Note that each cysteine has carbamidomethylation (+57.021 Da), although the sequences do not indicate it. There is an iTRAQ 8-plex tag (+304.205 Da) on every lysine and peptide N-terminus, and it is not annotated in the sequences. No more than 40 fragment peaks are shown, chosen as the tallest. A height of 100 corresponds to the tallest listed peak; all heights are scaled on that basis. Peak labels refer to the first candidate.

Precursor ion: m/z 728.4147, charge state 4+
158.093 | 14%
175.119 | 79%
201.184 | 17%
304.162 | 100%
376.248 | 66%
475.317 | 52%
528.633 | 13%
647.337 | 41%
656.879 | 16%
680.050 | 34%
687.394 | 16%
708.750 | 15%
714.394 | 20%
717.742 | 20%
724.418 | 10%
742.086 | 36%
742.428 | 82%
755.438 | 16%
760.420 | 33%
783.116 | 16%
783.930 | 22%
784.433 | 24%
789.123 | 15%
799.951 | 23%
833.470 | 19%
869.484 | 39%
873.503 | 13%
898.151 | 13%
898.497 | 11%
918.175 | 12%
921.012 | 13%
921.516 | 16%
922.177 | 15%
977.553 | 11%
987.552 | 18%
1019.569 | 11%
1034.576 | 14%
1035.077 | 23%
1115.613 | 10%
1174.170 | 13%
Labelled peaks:
158.093 → y1-NH3
175.119 → y1
304.162 → y2
376.248 → b1
475.317 → b2
528.633 → b11(3+)
647.337 → y5
656.879 → b9(2+)
680.050 → b15(3+)
687.394 → b4
714.394 → b10(2+)
717.742 → b16(3+)
742.086 → y18(3+)
742.428 → y12(2+)
755.438 → b17(3+)
760.420 → y6
783.930 → b11-NH3(2+)
784.433 → b11-NH3(2+)+i
789.123 → b18(3+)
799.951 → y13(2+)
833.470 → b12-NH3(2+)
873.503 → y7
921.012 → y15(2+)
921.516 → y15(2+)+i
977.553 → y16(2+)
987.552 → y8
1019.569 → b15(2+)
1034.576 → y17(2+)
1035.077 → y17(2+)+i
1115.613 → y9
1174.170 → b18-H2O(2+)
ID: AVPDRNLLEDRVLQNLLTIEER
Confidence: 0.99
Chemical formula: C119[13C]7H216N37[15N]O40 | Matched intensity: 86% | Bonds covered: 17 of 21 | Precursor neutral mass: 2909.630 Da | Order taken from the database: P3-D4, L8-E9, V12-L13, I19-E20

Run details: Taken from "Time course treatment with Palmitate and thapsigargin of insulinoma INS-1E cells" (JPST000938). Organism: Rattus rattus. Conditions of this sample: material: INS-1E insulinoma cells; strain: INS-1E. The protein sample was treated with trypsin for digestion. Spectra were recorded on LTQ Orbitrap Velos using HCD fragmentation.